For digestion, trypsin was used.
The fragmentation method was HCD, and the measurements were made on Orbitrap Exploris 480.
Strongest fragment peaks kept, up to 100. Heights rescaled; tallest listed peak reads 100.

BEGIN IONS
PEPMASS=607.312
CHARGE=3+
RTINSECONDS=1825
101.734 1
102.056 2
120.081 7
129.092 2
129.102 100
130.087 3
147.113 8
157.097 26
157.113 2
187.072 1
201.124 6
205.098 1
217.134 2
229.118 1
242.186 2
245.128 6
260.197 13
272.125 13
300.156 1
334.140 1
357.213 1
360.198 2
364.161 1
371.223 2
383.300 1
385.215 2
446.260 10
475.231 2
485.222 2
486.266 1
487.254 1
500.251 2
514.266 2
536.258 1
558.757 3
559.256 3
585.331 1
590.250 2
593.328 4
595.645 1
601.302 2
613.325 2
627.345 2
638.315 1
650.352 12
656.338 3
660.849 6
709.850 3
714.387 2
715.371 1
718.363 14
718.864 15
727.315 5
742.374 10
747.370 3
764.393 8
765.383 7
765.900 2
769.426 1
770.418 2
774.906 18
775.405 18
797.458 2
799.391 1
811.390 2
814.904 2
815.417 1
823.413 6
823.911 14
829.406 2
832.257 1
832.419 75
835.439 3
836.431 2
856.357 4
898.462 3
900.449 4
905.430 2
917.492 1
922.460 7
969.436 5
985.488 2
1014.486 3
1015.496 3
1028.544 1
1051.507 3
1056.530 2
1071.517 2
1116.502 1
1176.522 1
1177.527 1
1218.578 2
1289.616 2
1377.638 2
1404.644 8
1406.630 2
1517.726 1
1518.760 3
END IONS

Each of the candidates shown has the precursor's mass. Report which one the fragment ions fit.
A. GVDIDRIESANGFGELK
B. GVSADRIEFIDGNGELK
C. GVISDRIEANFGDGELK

Choice A (GVDIDRIESANGFGELK). Matched b and y ion counts: 20 for A, 5 for B and 8 for C.

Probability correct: 99%
Peaks accounted for:
147.113 → y1
260.197 → y2
446.260 → y4
593.328 → y5
650.352 → y6
764.393 → y7
835.439 → y8
922.460 → y9
1051.507 → y10
660.849 → y12++
718.363 → y13++
774.906 → y14++
832.419 → y15++
157.097 → b2
272.125 → b3
656.338 → b6
769.426 → b7
898.462 → b8
985.488 → b9
1056.530 → b10
130.087 → y1-NH3
242.186 → y2-H2O
747.370 → y7-NH3
905.430 → y9-NH3
709.850 → y13-NH3++
765.900 → y14-H2O++
823.413 → y15-H2O++
823.911 → y15-NH3++
129.102 → a2
1028.544 → a10
601.302 → parent-H2O+++
187.072 → int GE
201.124 → int DI-CO
205.098 → int GF
229.118 → int DI
300.156 → int GEL
334.140 → int FGE
486.266 → int RIES
514.266 → int DRIE
102.056 → imm E
120.081 → imm F
718.864 → y13++ isotope
775.405 → y14++ isotope